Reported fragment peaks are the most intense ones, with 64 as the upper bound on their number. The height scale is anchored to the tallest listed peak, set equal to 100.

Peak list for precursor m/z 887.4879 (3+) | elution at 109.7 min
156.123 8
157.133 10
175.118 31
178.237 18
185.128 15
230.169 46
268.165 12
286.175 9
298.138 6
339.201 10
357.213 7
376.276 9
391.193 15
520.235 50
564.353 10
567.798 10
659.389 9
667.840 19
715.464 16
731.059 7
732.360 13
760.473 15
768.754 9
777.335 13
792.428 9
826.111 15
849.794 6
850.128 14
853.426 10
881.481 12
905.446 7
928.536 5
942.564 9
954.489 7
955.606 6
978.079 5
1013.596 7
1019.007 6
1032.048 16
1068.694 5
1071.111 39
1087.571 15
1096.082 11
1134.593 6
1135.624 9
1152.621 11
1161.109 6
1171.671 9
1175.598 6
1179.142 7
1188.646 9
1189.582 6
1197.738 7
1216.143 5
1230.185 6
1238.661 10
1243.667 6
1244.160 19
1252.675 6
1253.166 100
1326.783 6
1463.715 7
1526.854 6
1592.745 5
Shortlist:
  LATALQK(tmt)LEEAEK(tmt)AADESER - very high, 99%
Modifications: a TMT 6/10/11-plex tag on K7 and a TMT 6/10/11-plex tag on K13; Chemical formula: C108[13C]8H196N28[15N]2O40; Calculated mass: 2659.4434 Da; Intensity explained: 63%; Bonds covered: 18 of 19; Order not fixed by the main ion series: A11-E12
Fragment ions:
157.133 a2
175.118 y1
185.128 b2
230.169 whole tag
268.165 b3-H2O
286.175 b3
339.201 b4-H2O
357.213 b4
391.193 y3
520.235 y4
567.798 y8 2+
667.840 y10 2+
732.360 y11 2+
777.335 y7
792.428 y17 3+
826.111 y18 3+
849.794 y19 3+
850.128 y19 3+ iso1
853.426 y13 2+
881.481 precursor-H2O 3+
942.564 b13 2+
955.606 b7
978.079 b14 2+
1013.596 b15 2+
1032.048 y14 2+
1068.694 b8
1071.111 b16 2+
1087.571 y15-NH3 2+
1096.082 y15 2+
1134.593 y8
1135.624 b17 2+
1152.621 y16 2+
1179.142 b18 2+
1197.738 b9
1238.661 y18 2+
1243.667 b19 2+
1326.783 b10
1463.715 y11
1526.854 b12
1592.745 y12

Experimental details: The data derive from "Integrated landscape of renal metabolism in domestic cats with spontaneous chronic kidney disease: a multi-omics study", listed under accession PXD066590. The sample analysed here came from Felis catus. Protease for the digest: trypsin. Data were collected on Orbitrap Fusion Lumos.